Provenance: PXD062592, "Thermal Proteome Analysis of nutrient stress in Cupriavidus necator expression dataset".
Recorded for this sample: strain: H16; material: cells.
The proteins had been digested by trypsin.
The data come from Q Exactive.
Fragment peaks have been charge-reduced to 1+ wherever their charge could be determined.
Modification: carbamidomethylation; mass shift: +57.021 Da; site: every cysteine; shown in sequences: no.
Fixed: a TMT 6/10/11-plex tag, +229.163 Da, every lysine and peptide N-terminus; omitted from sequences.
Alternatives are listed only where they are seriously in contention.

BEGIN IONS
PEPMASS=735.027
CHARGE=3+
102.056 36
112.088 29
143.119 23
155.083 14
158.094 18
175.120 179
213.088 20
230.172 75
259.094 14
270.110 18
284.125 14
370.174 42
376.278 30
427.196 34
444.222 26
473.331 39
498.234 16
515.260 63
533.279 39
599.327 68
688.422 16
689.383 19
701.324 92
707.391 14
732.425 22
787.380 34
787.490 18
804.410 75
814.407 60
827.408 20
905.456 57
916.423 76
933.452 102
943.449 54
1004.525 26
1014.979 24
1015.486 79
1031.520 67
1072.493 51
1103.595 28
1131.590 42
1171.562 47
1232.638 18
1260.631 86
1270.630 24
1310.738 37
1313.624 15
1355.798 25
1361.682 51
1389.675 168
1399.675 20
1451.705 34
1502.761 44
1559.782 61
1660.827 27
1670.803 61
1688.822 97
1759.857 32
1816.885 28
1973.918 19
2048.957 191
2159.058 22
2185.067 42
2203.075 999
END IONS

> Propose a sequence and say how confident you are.
STDRDEVVEEIGEAGPDR
Match probability: 99%
Other contenders: none

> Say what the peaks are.
2203.075 = precursor, 175.120 = y1, 1389.675 = b10, 933.452 = b6, 1688.822 = b13, 701.324 = y7, 1260.631 = b9, 1015.486 = b7-NH3, 916.423 = b6-NH3, 230.172 = tag ion, 804.410 = b5, 515.260 = y5, 1559.782 = b12, 1670.803 = y15, 814.407 = y8, 905.456 = a6, 943.449 = y9, 1072.493 = y10, 1361.682 = a10, 1171.562 = y11, 1502.761 = b11, 370.174 = y3-NH3, 1131.590 = b8, 533.279 = b3, 102.056 = immonium E, 427.196 = y4-NH3, 787.380 = b5-NH3, 1759.857 = b14, 112.088 = immonium R-NH3, 1816.885 = b15, 1103.595 = a8, 1660.827 = a13, 444.222 = y4, 1270.630 = y12, 1014.979 = b17²⁺, 213.088 = PD internal, 1399.675 = y13, 689.383 = b4, 270.110 = GPD internal, 1232.638 = a9, 158.094 = y1-NH3, 498.234 = y5-NH3, 155.083 = GP internal, 259.094 = EE internal

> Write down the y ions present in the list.
y1, y4, y5, y7, y8, y9, y10, y11, y12, y13 and y15.

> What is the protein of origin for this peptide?
Carbamoyl phosphate synthase large chain (carB2, Q0K8Y0), residues 420 to 437.